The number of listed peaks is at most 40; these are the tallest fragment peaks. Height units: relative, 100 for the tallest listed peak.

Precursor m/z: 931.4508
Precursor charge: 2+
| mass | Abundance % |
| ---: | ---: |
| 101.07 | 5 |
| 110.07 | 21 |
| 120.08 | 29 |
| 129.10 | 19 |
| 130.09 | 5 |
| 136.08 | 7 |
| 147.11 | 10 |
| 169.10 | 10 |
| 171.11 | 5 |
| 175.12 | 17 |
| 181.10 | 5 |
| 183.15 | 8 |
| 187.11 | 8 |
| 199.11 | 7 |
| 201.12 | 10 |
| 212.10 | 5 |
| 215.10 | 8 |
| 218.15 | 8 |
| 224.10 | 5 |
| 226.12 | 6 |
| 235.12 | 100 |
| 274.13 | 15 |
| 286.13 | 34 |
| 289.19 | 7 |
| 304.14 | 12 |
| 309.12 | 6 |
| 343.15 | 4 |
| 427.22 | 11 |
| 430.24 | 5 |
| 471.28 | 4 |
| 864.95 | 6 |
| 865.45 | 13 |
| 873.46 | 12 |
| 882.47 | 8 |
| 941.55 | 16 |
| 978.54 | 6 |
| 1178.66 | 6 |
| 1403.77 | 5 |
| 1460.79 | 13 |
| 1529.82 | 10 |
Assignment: HPS(ph)GPGASLLTQAFATAR (prob. 90%)
Modified residues: phosphorylation on S3
Calculated monoisotopic mass: 1860.8884 Da
Share of listed intensity explained: 54%
Cleavages seen: 7 of 17
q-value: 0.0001
Protein: Kinase (NCU03546, Q1K5C9)
What each peak is: 101.07 = Imm-Q; 110.07 = Imm-H; 120.08 = Imm-F; 175.12 = y1+; 201.12 = int. SL; 212.10 = int. GPG; 226.12 = int. PGA; 235.12 = b2+; 304.14 = b3-H3PO4+; 865.45 = y8+; 882.47 = precursor-H3PO4++; 978.54 = y9+; 1178.66 = y11+; 1403.77 = y14+; 1460.79 = y15+; 1529.82 = y16-H3PO4+

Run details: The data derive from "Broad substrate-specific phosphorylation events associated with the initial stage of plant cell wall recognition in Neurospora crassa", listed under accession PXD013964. The sample was prepared from Neurospora crassa. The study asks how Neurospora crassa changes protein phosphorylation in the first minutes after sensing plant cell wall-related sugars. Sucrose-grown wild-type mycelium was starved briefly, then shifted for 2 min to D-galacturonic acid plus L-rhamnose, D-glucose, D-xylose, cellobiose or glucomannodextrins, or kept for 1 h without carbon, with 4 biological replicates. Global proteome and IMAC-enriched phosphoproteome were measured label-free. Sample conditions: strain: FGSC 2489; genotype: wild type; medium: Vogel's salts, pre-grown on 2% sucrose; treatment: D-glucose; dose: 2 mM; time: 2 minute; extract: IMAC phosphopeptide enrichment. For digestion, trypsin was used. Spectra from Q Exactive.